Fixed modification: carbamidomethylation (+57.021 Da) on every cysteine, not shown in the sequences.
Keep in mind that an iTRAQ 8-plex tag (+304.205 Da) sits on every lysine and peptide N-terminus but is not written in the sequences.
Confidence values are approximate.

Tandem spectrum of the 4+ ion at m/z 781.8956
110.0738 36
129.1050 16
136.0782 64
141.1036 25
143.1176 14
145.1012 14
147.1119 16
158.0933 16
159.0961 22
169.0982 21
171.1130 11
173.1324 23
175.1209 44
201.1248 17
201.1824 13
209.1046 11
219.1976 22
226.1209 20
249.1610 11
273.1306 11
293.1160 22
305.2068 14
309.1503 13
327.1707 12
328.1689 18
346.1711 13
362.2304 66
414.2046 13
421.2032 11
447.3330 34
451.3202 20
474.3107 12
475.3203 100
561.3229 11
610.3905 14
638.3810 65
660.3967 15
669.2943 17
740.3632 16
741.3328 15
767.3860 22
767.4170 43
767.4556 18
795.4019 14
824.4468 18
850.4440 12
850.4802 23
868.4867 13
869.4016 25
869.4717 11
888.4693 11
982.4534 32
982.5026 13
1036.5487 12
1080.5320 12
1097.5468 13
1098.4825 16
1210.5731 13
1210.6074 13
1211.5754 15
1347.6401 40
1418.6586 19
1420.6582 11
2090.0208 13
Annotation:
imm. H 110.0738
imm. Y 136.0782
y1-NH3 158.0933
int PA 169.0982
y1 175.1209
int TV 201.1248
int HA 209.1046
b1 362.2304
b2 475.3203
a3 610.3905
b3 638.3810
y5 669.2943
b4 767.4170
b5 868.4867
y8 982.4534
b7 1036.5487
y19++ 1080.5320
y10 1210.5731
y10 isotope 1211.5754
y11 1347.6401
y12 1418.6586
Putative peptide: GIYETPAGTVLYHAHLDIEAFTMDR
Reliability: 0.99
Competing matches: none
Theoretical neutral mass: 3123.5642 Da
Intensity explained: 49%
Cleavages seen: 13 of 24
Source protein: argininosuccinate synthase (ASS1, A0ABI7Y4R5)
Protein positions: 331-355
Organism: Felis catus
Neutral mass: 3123.553 Da
Order not fixed by the main ion series: G8-H13, L16-D17, I18-A20, F21-D24

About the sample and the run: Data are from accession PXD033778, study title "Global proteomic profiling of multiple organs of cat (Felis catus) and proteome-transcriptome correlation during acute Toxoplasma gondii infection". The sample originates from Felis catus. Recorded for this sample: time: 7 days post-infection. The protease here was trypsin. Instrument of acquisition: TripleTOF 5600.